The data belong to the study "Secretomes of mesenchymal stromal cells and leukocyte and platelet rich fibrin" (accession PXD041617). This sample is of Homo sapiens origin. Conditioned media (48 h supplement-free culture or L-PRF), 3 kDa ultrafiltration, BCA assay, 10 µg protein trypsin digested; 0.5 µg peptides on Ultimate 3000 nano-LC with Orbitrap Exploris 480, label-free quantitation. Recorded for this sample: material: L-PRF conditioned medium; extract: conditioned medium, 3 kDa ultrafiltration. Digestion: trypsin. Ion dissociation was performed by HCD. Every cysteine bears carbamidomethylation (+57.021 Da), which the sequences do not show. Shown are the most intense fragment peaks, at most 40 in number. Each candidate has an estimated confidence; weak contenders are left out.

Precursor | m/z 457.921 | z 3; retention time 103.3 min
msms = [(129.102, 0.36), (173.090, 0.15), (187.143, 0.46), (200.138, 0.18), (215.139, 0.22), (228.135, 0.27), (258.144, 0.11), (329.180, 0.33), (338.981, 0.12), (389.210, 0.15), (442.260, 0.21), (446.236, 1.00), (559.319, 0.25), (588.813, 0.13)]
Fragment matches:
m/z 389.210: y4
m/z 446.236: y5
m/z 559.319: y6
m/z 215.139: b2
m/z 329.180: b3
m/z 442.260: b4
m/z 129.102: y1-H2O
m/z 258.144: y2-NH3
m/z 187.143: a2
m/z 200.138: internal LN-CO
m/z 228.135: internal LN
Peptide call: TLNILEEIGGGQK
Estimated confidence: very high
Modified residues: none
Formula: C59H102N16O21
Calculated monoisotopic mass: 1370.7405 Da
Share of listed intensity explained: 90%
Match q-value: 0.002
Protein match: Plastin-2 (LCP1, P13796)
Residues: 503-515